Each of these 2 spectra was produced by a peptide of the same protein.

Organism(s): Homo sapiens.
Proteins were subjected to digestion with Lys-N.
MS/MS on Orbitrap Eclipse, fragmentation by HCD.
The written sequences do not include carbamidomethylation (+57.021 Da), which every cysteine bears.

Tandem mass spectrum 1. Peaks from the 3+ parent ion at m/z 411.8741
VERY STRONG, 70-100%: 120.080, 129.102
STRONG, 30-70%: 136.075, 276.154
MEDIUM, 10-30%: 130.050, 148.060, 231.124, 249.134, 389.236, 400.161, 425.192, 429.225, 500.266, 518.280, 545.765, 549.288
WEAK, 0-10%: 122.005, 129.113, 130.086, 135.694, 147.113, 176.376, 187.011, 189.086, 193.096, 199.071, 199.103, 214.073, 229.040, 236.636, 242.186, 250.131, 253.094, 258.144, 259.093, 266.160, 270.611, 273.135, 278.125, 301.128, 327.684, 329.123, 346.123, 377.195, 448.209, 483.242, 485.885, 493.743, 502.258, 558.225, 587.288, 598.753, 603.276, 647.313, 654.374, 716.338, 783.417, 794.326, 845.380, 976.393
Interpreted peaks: 136.075 immonium Y, 276.154 y2, 249.134 b2-17, 500.266 b4, 518.280 y4, 148.060 y1, 429.225 b3, 130.050 y1-18, 389.236 y3, 647.313 y5, 266.160 b2, 716.338 b6, 346.123 internal-SEE, 258.144 y2-18, 483.242 b4-17, 845.380 b7, 587.288 b5
Leading candidate: KHYASEEIKE
Posterior probability: 0.99
Alternative assignments: none close

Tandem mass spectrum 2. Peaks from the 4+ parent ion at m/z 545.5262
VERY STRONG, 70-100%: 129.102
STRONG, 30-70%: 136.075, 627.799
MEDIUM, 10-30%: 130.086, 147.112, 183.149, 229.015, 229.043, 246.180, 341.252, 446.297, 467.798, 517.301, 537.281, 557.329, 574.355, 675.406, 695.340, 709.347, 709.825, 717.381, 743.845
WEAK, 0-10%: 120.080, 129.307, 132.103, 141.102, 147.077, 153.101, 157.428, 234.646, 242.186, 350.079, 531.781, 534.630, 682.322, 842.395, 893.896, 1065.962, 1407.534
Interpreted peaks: 129.102 y1-18, 627.799 b12^2, 136.075 immonium Y, 574.355 y5, 446.297 y4, 675.406 y6, 743.845 b14-18^2, 147.112 y1, 557.329 y5-17, 717.381 b7, 246.180 y2, 341.252 b3, 130.086 y1-17, 242.186 b2, 682.322 y12^2
Leading candidate: KIVSSSDVGHDEYSTQSLVK
Posterior probability: 0.99
Alternative assignments: none close

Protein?
Spectrin beta chain, non-erythrocytic 1 (SPTBN1, Q01082).